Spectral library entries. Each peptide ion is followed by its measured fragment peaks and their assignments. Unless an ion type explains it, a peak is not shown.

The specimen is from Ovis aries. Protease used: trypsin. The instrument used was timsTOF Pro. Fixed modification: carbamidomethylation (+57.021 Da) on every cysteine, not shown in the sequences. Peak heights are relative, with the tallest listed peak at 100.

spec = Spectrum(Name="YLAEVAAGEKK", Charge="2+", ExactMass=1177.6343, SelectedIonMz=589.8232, mzs=[249.1611, 275.2095, 277.1564, 348.1887, 371.1911, 386.2403, 451.7584, 477.2391, 532.3076, 603.3484, 702.4158, 831.4551, 884.4793, 902.4928, 1015.5793], intensities=[15, 4, 17, 6, 6, 16, 12, 11, 30, 43, 31, 19, 7, 100, 8], annotation=["a_2", "y_2", "b_2", "b_3", "internal AEVA", "y_3-H2O", "y_9++", "b_4", "y_5", "y_6", "y_7", "y_8", "y_9-H2O", "y_9", "y_10"])
Posterior probability: 99%

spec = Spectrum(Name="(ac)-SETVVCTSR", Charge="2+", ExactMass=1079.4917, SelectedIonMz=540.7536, mzs=[241.0810, 262.1491, 342.1293, 345.1904, 360.1374, 441.2014, 523.2291, 622.2953, 721.3625, 805.3890, 822.4048], intensities=[9, 7, 34, 5, 15, 18, 40, 100, 26, 3, 25], annotation=["b_2-H2O", "y_2", "b_3-H2O", "y_3-H2O", "b_3", "b_4-H2O", "y_4", "y_5", "y_6", "y_7-NH3", "y_7"])
Posterior probability: 99%

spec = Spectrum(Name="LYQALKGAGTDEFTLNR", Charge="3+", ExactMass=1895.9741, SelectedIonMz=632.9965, mzs=[249.1606, 402.2453, 503.2913, 624.3133, 650.3567, 654.8214, 746.8957, 762.3889, 779.4030, 801.9238, 802.4043, 810.9312, 892.4601], intensities=[50, 42, 100, 35, 73, 23, 99, 18, 39, 23, 55, 59, 36], annotation=["a_2", "y_3", "y_4", "b_12++", "y_5", "y_12++", "y_14++", "y_6-NH3", "y_6", "y_15-H2O++", "y_15-NH3++", "y_15++", "y_16++"])
Posterior probability: 99%

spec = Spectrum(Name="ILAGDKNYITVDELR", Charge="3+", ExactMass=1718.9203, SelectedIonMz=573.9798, mzs=[288.2036, 417.2476, 470.2554, 532.2711, 625.8397, 631.3410, 712.4049, 732.3840, 738.8813, 747.3975, 795.4109, 803.9308, 804.4285, 845.4780, 875.4645, 1122.5706], intensities=[8, 11, 9, 60, 24, 42, 10, 100, 9, 26, 7, 14, 16, 14, 15, 10], annotation=["y_2", "y_3", "b_5", "y_4", "y_10++", "y_5", "b_7", "y_6", "y_13-NH3++", "y_13++", "y_14-NH3++", "y_14++", "y_14++ isotope", "y_7", "b_8", "y_9"])
Posterior probability: 99%

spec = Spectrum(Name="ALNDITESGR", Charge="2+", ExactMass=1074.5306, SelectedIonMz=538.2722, mzs=[299.1752, 319.1703, 343.1613, 375.1514, 414.1985, 448.2132, 531.2549, 549.2620, 628.3275, 662.3477, 777.3726, 873.4025, 874.3817, 891.4161], intensities=[4, 8, 10, 4, 20, 22, 5, 100, 3, 31, 23, 3, 8, 46], annotation=["b_3", "y_3", "internal LND", "internal TESG", "b_4", "y_4", "y_5-H2O", "y_5", "b_6", "y_6", "y_7", "y_8-H2O", "y_8-NH3", "y_8"])
Posterior probability: 99%